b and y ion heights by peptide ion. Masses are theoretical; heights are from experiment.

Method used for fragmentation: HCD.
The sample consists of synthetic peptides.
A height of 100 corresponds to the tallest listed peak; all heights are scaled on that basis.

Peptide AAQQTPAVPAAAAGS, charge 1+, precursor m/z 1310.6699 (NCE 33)
143.081 : 7 (b2)
163.071 : 1 (y2)
234.108 : 2 (y3)
271.140 : 24 (b3)
305.146 : 2 (y4)
376.183 : 8 (y5)
399.199 : 17 (b4)
447.220 : 1 (y6)
500.246 : 57 (b5)
544.273 : 100 (y7)
597.299 : 5 (b6)
643.341 : 10 (y8)
668.336 : 16 (b7)
714.378 : 1 (y9)
767.405 : 22 (b8)
811.431 : 15 (y10)
864.457 : 1 (b9)
912.479 : 1 (y11)
935.495 : 1 (b10)
1006.532 : 1 (b11)

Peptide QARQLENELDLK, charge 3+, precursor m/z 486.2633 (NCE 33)
147.113 : 46 (y1)
178.606 : 2 (b3^2)
242.635 : 7 (b4^2)
260.197 : 100 (y2)
299.177 : 2 (b5^2)
356.204 : 16 (b3)
375.224 : 31 (y3)
484.263 : 20 (b4)
488.308 : 28 (y4)
597.347 : 16 (b5)
617.350 : 16 (y5)
629.344 : 6 (y10^2)
664.862 : 14 (y11^2)
726.389 : 16 (b6)
731.393 : 45 (y6)
840.432 : 6 (b7)
860.436 : 12 (y7)
969.475 : 2 (b8)

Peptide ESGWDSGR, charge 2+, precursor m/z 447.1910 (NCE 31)
175.119 : 95 (y1)
217.082 : 4 (b2)
232.140 : 10 (y2)
310.643 : 2 (y5^2)
319.172 : 51 (y3)
434.199 : 100 (y4)
460.183 : 4 (b4)
620.279 : 11 (y5)
677.300 : 27 (y6)
764.332 : 9 (y7)

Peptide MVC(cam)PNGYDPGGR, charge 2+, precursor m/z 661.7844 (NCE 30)
175.119 : 2 (y1)
231.116 : 16 (b2)
289.162 : 1 (y3)
386.215 : 100 (y4)
391.147 : 26 (b3)
466.715 : 15 (y9^2)
501.242 : 7 (y5)
546.730 : 33 (y10^2)
664.305 : 3 (y6)
721.326 : 13 (y7)
835.369 : 10 (y8)
932.422 : 90 (y9)
1092.453 : 20 (y10)
1191.521 : 1 (y11)

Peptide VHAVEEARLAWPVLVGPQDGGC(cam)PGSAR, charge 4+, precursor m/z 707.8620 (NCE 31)
175.119 : 8 (y1)
237.135 : 54 (b2)
244.135 : 16 (y5^2)
246.156 : 6 (y2)
308.172 : 31 (b3)
324.150 : 5 (y6^2)
333.188 : 5 (y3)
390.210 : 12 (y4)
407.240 : 11 (b4)
421.560 : 3 (b11^3)
438.685 : 2 (y9^2)
446.735 : 3 (b8^2)
453.910 : 5 (b12^3)
486.933 : 2 (b13^3)
487.262 : 98 (y5)
502.714 : 4 (y10^2)
503.277 : 2 (b9^2)
524.628 : 3 (b14^3)
536.283 : 6 (b5)
538.796 : 36 (b10^2)
551.241 : 100 (y11^2)
579.751 : 46 (y12^2)
629.286 : 9 (y13^2)
631.836 : 95 (b11^2)
647.293 : 17 (y6)
665.325 : 5 (b6)
680.362 : 74 (b12^2)
704.314 : 26 (y7)
729.896 : 100 (b13^2)
736.362 : 3 (b7)
761.336 : 67 (y8)
786.438 : 44 (b14^2)
835.972 : 10 (b15^2)
864.483 : 12 (b16^2)
876.363 : 74 (y9)
892.464 : 3 (b8)
1004.421 : 19 (y10)
1076.585 : 24 (b10)
1101.474 : 18 (y11)
1158.496 : 27 (y12)
1257.564 : 6 (y13)
1262.664 : 36 (b11)
1370.648 : 2 (y14)
1458.785 : 4 (b13)
1571.869 : 3 (b14)

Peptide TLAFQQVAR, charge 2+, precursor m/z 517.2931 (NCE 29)
175.119 : 8 (y1)
215.139 : 54 (b2)
246.156 : 6 (y2)
286.176 : 24 (b3)
301.174 : 4 (y5^2)
345.224 : 6 (y3)
374.709 : 6 (y6^2)
410.227 : 5 (y7^2)
433.245 : 2 (b4)
466.769 : 3 (y8^2)
473.283 : 15 (y4)
561.303 : 2 (b5)
601.342 : 31 (y5)
748.410 : 41 (y6)
819.447 : 100 (y7)
932.531 : 2 (y8)

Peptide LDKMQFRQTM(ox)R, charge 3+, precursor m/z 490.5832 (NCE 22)
175.119 : 12 (y1)
229.118 : 21 (b2)
427.719 : 7 (y6^2)
460.245 : 11 (b7^2)
488.254 : 5 (b4)
491.748 : 19 (y7^2)
557.268 : 69 (y8^2)
616.312 : 4 (b5)
621.316 : 100 (y9^2)
678.829 : 82 (y10^2)

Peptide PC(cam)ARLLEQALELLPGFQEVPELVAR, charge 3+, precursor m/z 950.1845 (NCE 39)
175.119 : 100 (y1)
246.156 : 13 (y2)
294.179 : 20 (y5^2)
342.706 : 13 (y6^2)
345.224 : 15 (y3)
458.309 : 31 (y4)
484.753 : 52 (b8^2)
520.271 : 63 (b9^2)
576.813 : 30 (b10^2)
598.313 : 21 (b5)
684.404 : 89 (y6)
711.397 : 15 (b6)
783.472 : 36 (y7)
912.515 : 25 (y8)
968.498 : 19 (b8)
1040.573 : 29 (y9)
1152.619 : 30 (b10)
1244.663 : 26 (y11)
1341.716 : 95 (y12)
1394.746 : 43 (b12)

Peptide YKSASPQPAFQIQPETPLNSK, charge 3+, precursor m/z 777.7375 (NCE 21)
147.113 : 1 (y1)
234.145 : 3 (y2)
292.166 : 4 (b2)
348.188 : 1 (y3)
430.219 : 2 (b8^2)
443.237 : 30 (y8^2)
450.235 : 2 (b4)
465.738 : 2 (b9^2)
507.267 : 4 (y9^2)
537.267 : 10 (b5)
539.272 : 3 (b10^2)
558.325 : 9 (y5)
563.809 : 3 (y10^2)
603.301 : 20 (b11^2)
627.838 : 3 (y11^2)
634.320 : 1 (b6)
659.372 : 6 (y6)
659.843 : 20 (b12^2)
701.372 : 2 (y12^2)
723.872 : 51 (b13^2)
762.378 : 18 (b7)
772.399 : 21 (b14^2)
785.417 : 14 (y14^2)
788.415 : 3 (y7)
836.920 : 1 (b15^2)
849.446 : 1 (y15^2)
885.468 : 100 (y8)
897.973 : 6 (y16^2)
930.468 : 6 (b9)
941.489 : 2 (y17^2)
1013.526 : 17 (y9)
1077.536 : 5 (b10)
1126.610 : 10 (y10)
1205.595 : 8 (b11)
1254.669 : 2 (y11)
1318.679 : 6 (b12)
1446.738 : 6 (b13)

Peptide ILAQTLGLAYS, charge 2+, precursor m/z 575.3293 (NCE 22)
106.050 : 28 (y1)
227.175 : 13 (b2)
269.113 : 60 (y2)
340.150 : 11 (y3)
426.271 : 5 (b4)
510.256 : 11 (y5)
527.319 : 7 (b5)
623.340 : 5 (y6)
640.403 : 14 (b6)
697.424 : 8 (b7)
724.388 : 6 (y7)
810.508 : 25 (b8)
852.446 : 5 (y8)
881.545 : 100 (b9)
1044.609 : 10 (b10)

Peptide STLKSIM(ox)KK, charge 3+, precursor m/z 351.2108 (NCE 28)
147.113 : 53 (y1)
189.087 : 29 (b2)
275.208 : 14 (y2)
311.683 : 5 (y5^2)
375.731 : 52 (y6^2)
422.243 : 23 (y3)
430.266 : 8 (b4)
432.273 : 64 (y7^2)
482.797 : 34 (y8^2)
535.327 : 14 (y4)
622.359 : 100 (y5)
750.454 : 39 (y6)

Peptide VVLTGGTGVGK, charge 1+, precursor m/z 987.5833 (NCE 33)
147.113 : 4 (y1)
199.144 : 48 (b2)
204.134 : 38 (y2)
303.203 : 17 (y3)
312.228 : 22 (b3)
360.224 : 69 (y4)
413.276 : 18 (b4)
461.272 : 52 (y5)
470.297 : 11 (b5)
518.293 : 54 (y6)
527.319 : 10 (b6)
575.315 : 100 (y7)
628.366 : 9 (b7)
676.362 : 100 (y8)
685.388 : 36 (b8)
784.456 : 15 (b9)
789.446 : 79 (y9)
841.478 : 6 (b10)
888.515 : 11 (y10)

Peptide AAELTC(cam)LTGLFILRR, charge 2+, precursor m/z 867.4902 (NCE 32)
143.081 : 22 (b2)
175.119 : 100 (y1)
272.124 : 72 (b3)
385.208 : 10 (b4)
486.256 : 11 (b5)
624.866 : 7 (y10^2)
646.286 : 8 (b6)
675.390 : 12 (y11^2)
796.453 : 30 (y13^2)
831.972 : 11 (y14^2)
975.610 : 11 (y8)
1088.694 : 9 (y9)
1349.772 : 10 (y11)
1559.861 : 24 (b14)